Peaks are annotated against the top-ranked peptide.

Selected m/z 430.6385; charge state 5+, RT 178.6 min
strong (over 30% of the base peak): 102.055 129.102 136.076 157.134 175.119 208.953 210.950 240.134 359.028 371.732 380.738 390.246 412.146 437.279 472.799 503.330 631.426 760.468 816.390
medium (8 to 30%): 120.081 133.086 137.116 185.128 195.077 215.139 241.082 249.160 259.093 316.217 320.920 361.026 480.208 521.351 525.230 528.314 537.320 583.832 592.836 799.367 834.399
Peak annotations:
m/z 175.119: y1+ +R
m/z 390.246: y3+ +SK
m/z 503.330: y4+ +L
m/z 631.426: y5+ +K
m/z 316.217: y5++
m/z 760.468: y6+ +E
m/z 380.738: y6++
m/z 437.279: y7++ +I
m/z 472.799: y8++ +A
m/z 537.320: y9++ +E
m/z 259.093: b2+ +EE
m/z 834.399: b7+
m/z 371.732: y6-H2O++
m/z 528.314: y9-H2O++
m/z 592.836: y10-H2O++
m/z 241.082: b2-H2O+
m/z 412.146: b4-H2O+
m/z 525.230: b5-H2O+
m/z 816.390: b7-H2O+
m/z 102.055: a1+
m/z 157.134: internal AI-CO
m/z 185.128: internal AI
m/z 136.076: imm. Y
Likeliest peptide: EENGLKYIEEAIEKLSKR
Confidence: near certain
Chemical formula: C94H157N25O32
Calculated mass: 2148.1426 Da
Precursor error: +6.3 ppm
Matched intensity: 62%
Protein match: Glutamine synthetase (GLUL, P15104)
Organism: Homo sapiens

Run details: The biological source of the sample is Homo sapiens. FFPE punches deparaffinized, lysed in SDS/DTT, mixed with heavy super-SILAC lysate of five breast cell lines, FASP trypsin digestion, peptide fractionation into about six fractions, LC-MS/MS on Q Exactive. Conditions of this sample: material: breast tumour tissue (FFPE) spiked with super-SILAC mix. Proteolysis was carried out with trypsin. The experiment used HCD for fragmentation.